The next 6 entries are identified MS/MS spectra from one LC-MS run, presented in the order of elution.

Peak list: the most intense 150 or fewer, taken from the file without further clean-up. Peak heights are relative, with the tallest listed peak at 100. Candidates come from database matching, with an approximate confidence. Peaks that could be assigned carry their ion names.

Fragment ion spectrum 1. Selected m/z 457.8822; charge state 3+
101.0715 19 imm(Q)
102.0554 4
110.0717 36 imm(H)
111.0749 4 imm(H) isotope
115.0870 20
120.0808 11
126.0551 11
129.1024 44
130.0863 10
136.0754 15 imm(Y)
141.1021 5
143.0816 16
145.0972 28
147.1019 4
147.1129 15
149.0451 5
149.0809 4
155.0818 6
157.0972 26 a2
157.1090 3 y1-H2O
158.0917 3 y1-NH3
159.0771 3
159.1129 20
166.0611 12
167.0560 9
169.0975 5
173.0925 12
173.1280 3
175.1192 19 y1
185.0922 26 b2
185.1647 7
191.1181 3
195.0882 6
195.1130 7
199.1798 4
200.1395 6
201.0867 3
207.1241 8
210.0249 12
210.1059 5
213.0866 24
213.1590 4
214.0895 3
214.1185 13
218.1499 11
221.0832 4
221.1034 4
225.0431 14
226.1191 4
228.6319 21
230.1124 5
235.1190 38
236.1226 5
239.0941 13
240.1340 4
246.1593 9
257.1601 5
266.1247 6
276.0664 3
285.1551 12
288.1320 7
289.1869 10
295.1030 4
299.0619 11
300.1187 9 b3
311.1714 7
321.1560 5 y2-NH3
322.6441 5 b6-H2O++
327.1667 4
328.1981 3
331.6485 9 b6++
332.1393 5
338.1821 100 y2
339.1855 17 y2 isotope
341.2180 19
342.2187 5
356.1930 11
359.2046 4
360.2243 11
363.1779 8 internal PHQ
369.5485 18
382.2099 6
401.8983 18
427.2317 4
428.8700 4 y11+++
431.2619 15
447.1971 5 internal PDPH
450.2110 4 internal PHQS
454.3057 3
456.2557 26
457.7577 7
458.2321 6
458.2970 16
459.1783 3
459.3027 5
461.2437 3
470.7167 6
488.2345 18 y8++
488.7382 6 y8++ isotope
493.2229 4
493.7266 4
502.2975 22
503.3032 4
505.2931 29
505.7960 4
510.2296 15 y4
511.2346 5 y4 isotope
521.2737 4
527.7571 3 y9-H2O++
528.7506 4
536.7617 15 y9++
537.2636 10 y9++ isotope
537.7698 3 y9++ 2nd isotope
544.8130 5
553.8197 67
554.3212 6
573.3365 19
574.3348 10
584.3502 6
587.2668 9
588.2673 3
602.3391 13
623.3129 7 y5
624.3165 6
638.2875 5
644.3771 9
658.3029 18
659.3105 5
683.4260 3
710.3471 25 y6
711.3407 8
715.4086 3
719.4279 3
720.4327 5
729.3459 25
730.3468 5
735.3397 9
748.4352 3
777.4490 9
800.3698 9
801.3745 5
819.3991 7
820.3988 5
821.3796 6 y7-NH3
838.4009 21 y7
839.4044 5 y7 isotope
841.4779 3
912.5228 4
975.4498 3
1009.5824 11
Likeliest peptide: SPDPHQSLGDYR
Estimated probability: 0.99
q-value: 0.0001
Species: Chlamydomonas reinhardtii
Measured neutral mass: 1370.625 Da

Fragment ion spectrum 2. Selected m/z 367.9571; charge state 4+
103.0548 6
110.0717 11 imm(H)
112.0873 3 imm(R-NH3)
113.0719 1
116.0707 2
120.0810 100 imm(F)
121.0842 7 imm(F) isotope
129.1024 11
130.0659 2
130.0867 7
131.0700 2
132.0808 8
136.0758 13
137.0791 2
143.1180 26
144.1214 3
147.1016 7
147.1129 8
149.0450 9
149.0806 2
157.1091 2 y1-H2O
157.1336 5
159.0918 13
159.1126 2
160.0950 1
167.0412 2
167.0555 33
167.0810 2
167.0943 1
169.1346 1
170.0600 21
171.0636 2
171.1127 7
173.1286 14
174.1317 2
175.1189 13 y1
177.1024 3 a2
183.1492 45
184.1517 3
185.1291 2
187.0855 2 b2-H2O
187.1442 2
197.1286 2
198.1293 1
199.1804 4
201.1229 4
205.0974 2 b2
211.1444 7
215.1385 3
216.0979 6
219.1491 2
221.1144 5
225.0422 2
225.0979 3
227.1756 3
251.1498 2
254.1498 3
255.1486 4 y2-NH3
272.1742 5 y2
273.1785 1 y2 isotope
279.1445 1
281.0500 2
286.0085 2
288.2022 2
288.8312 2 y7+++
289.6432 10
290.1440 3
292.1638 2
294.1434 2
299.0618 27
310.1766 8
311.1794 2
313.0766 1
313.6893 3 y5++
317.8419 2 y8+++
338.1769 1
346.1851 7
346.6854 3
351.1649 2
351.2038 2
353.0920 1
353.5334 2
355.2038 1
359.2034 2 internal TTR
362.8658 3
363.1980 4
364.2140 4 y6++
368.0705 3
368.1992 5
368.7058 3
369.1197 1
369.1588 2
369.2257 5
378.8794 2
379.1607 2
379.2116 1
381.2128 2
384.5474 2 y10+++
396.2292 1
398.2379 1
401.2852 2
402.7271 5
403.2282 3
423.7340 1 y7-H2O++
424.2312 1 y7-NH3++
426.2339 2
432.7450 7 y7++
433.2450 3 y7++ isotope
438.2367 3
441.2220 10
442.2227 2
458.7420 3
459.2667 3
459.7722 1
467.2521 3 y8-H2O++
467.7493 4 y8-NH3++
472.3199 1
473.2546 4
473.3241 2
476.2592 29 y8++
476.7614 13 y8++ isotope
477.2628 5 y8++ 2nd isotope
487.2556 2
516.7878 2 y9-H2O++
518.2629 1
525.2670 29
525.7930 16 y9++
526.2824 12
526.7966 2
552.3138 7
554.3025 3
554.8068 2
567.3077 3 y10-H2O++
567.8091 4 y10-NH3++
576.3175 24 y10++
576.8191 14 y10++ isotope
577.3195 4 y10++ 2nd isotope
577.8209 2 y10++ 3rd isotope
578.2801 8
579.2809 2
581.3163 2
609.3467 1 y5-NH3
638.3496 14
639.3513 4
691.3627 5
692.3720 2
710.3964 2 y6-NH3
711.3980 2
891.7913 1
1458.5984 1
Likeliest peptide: FGLTVSHTTRPPR
Estimated probability: 0.99
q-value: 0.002
Species: Chlamydomonas reinhardtii
Measured neutral mass: 1467.799 Da

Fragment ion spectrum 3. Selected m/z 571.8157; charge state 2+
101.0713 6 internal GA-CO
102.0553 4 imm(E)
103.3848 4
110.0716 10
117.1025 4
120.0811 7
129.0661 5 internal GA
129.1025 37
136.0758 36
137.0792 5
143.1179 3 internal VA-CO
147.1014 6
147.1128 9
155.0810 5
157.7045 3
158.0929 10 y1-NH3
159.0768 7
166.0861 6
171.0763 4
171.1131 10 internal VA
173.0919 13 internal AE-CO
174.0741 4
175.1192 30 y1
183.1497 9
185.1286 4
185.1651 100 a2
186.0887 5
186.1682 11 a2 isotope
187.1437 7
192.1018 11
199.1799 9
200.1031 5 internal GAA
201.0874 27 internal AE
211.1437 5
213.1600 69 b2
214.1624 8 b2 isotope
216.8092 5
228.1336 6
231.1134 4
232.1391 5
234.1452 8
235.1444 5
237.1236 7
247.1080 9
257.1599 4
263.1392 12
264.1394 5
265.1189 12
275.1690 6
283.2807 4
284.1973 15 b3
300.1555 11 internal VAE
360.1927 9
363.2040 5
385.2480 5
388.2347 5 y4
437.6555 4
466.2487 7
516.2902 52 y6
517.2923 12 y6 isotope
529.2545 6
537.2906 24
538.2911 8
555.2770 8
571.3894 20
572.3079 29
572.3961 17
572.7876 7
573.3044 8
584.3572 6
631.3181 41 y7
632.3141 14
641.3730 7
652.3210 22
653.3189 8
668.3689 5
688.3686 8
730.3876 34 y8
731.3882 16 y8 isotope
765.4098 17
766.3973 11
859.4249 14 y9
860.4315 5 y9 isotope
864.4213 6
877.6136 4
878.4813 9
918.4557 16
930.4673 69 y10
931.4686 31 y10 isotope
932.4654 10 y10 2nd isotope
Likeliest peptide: LVAEVDGAAAAR
Estimated probability: 0.99
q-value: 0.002
Species: Chlamydomonas reinhardtii
Measured neutral mass: 1141.617 Da

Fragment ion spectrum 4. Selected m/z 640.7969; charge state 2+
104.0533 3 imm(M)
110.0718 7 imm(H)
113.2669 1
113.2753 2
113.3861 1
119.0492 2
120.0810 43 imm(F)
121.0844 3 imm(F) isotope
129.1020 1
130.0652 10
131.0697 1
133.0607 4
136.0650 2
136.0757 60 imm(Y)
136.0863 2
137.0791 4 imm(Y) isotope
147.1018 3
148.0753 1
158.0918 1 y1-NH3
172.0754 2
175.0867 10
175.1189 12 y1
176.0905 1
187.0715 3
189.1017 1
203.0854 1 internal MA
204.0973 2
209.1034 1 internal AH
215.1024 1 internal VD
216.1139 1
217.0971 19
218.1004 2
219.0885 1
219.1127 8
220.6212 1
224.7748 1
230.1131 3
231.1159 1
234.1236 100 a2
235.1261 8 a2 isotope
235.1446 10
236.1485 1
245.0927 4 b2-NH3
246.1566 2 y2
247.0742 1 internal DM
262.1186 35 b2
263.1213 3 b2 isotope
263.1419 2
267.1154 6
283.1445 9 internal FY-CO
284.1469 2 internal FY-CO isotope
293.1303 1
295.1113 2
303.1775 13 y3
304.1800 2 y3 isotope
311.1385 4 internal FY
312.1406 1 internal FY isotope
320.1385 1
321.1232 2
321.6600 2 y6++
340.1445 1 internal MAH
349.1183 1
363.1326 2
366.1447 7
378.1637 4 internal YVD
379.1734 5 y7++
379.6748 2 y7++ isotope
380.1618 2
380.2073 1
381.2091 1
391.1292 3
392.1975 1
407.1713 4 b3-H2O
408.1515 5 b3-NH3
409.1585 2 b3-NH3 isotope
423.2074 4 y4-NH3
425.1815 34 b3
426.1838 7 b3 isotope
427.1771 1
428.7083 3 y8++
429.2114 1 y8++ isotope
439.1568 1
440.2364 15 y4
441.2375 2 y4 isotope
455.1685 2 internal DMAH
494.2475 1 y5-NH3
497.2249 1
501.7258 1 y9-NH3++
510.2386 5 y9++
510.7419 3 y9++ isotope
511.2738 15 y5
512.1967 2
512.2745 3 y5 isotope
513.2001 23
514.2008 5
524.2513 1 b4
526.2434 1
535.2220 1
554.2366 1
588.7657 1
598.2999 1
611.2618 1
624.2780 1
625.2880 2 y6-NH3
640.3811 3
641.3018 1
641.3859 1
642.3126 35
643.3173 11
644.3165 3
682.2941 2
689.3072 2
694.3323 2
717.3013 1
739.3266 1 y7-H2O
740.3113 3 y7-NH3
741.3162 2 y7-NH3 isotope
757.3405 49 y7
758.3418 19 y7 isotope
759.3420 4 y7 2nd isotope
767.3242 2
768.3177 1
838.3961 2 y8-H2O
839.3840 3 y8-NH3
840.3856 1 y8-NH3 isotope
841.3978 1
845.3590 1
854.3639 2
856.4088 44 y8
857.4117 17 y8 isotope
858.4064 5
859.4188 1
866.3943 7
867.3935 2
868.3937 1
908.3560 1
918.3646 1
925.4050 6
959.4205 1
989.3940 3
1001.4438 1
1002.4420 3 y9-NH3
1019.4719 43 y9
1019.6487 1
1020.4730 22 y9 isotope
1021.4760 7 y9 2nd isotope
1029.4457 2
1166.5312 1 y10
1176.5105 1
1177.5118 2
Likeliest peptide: NFYVDMAHGAR
Estimated probability: 0.99
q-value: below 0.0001
Species: Chlamydomonas reinhardtii
Measured neutral mass: 1279.579 Da

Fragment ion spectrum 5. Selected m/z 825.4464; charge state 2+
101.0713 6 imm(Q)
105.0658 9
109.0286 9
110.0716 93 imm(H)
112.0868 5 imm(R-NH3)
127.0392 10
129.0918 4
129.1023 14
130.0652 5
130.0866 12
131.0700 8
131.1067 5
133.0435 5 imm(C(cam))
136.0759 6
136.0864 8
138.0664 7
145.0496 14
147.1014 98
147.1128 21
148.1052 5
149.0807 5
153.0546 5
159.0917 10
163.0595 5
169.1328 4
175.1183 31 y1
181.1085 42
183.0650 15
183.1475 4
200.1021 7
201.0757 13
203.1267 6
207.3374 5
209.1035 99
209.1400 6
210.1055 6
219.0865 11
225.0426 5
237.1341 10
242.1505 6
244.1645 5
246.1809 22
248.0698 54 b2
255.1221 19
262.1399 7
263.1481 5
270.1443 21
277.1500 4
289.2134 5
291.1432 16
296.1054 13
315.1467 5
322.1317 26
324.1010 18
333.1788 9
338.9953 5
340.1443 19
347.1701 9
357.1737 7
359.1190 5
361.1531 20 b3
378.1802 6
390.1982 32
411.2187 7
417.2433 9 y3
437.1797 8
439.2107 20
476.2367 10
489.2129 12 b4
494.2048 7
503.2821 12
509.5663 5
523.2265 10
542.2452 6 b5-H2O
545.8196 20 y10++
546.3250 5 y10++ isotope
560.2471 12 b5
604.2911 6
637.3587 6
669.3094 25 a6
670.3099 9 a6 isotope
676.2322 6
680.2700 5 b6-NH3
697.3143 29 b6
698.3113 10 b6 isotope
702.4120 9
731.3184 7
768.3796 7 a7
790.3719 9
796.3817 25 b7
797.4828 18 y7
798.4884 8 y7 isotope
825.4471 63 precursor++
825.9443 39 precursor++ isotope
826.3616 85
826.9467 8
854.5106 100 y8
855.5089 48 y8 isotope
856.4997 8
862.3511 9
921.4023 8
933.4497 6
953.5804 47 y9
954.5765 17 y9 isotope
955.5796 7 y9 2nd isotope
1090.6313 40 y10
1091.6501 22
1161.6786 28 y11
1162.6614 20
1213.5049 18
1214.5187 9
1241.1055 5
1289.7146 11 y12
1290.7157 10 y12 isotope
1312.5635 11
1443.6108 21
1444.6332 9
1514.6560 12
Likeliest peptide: SC(+57.02)LQAHVGPVIALER
Estimated probability: 0.99
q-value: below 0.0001
Measured neutral mass: 1648.878 Da
Apparently also in the isolation window: HAMVYEMWQDDVK (2+), giving 147.1128: y1 | 209.1035: b2 | 246.1809: y2 | 340.1443: b3 | 439.2107: b4 | 476.2367: y4 | 604.2911: y5 | 731.3184: b6 | 790.3719: y6 | 862.3511: b7 | 1514.6560: y12

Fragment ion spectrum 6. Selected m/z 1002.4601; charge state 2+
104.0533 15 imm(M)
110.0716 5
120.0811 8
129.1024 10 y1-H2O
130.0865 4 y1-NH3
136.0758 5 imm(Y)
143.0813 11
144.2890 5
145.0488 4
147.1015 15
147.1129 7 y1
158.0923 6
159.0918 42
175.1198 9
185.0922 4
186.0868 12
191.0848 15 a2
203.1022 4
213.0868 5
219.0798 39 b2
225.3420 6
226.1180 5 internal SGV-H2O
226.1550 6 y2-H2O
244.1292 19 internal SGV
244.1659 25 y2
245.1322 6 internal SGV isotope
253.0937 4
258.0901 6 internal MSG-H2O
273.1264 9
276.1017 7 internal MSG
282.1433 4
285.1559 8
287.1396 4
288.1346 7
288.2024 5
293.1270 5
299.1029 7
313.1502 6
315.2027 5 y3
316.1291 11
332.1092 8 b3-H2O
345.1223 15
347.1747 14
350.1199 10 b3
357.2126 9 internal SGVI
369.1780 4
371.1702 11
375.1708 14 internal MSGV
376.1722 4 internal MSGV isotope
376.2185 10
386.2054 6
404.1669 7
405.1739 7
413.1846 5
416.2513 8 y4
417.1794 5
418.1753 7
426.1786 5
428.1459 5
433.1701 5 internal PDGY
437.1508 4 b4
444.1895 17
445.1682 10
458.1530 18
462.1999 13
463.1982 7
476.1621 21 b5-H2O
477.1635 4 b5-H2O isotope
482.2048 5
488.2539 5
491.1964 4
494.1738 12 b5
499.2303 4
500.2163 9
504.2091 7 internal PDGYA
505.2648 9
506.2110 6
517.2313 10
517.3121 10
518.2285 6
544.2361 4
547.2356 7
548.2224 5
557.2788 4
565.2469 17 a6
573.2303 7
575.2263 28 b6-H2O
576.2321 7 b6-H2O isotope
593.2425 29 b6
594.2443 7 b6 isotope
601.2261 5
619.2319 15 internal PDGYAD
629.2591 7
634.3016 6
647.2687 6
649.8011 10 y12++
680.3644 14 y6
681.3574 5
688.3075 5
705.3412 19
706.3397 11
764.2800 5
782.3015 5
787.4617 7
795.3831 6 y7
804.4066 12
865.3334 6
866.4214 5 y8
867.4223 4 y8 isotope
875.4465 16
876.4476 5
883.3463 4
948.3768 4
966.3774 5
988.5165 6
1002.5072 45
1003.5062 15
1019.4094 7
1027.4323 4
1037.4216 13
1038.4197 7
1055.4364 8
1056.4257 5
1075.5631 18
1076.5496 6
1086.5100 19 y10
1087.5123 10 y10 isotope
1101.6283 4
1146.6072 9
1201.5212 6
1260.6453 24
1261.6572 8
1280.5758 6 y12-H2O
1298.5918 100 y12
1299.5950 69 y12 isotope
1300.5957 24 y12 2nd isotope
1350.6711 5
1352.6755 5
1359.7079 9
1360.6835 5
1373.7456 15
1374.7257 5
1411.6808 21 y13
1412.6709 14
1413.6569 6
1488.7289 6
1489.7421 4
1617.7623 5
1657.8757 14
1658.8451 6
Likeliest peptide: SMMSGVIPDGYADYTTAPK
Estimated probability: 0.99
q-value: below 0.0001
Species: Chlamydomonas reinhardtii
Measured neutral mass: 2002.906 Da

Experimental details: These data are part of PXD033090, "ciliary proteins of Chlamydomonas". The sample is from Chlamydomonas reinhardtii. The sample: strain: 21gr (CC-1690, mt+); genotype: wild type; material: cilia. Cleaved with trypsin. Fragment spectra were generated by HCD and measured on Q Exactive HF.